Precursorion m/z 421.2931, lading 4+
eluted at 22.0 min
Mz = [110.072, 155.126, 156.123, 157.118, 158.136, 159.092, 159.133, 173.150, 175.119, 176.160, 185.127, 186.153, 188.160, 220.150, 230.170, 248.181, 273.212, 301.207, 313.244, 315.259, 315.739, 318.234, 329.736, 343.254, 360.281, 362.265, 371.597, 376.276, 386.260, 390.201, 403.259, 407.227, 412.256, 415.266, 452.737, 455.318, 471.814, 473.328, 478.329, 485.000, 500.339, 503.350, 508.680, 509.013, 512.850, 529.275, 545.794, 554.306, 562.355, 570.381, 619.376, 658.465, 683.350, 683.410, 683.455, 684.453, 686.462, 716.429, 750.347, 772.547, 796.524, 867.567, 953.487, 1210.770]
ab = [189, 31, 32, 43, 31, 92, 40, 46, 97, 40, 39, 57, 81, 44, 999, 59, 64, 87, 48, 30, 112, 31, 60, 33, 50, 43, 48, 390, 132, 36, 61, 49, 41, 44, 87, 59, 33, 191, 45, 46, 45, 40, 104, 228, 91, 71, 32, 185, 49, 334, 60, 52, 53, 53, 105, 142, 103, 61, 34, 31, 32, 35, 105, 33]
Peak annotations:
- intact tag, 230.170
- a1, 273.212
- b1, 301.207
- b2(2+), 329.736
- b4(3+), 371.597
- y1, 376.276
- y2-H2O, 455.318
- y2, 473.328
- y5(2+), 512.850
- y3, 570.381
- b2, 658.465
Peptide: (tmt)-AK(tmt)PK(tmt)PPK(tmt)
Match confidence: near certain
Modified residues: a TMT 6/10/11-plex tag on the N-terminus, a TMT 6/10/11-plex tag on K2, a TMT 6/10/11-plex tag on K4 and a TMT 6/10/11-plex tag on K7 | Elemental formula: C68[13C]16H144N14[15N]4O16 | Matched intensity: 41% | Cleavages seen: 5 of 6

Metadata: The sample material stems from Homo sapiens. Conditions of this sample: run type: fraction series; material: cells; fraction: 8. Proteins were subjected to digestion with trypsin. Instrument: Q Exactive HF, HCD.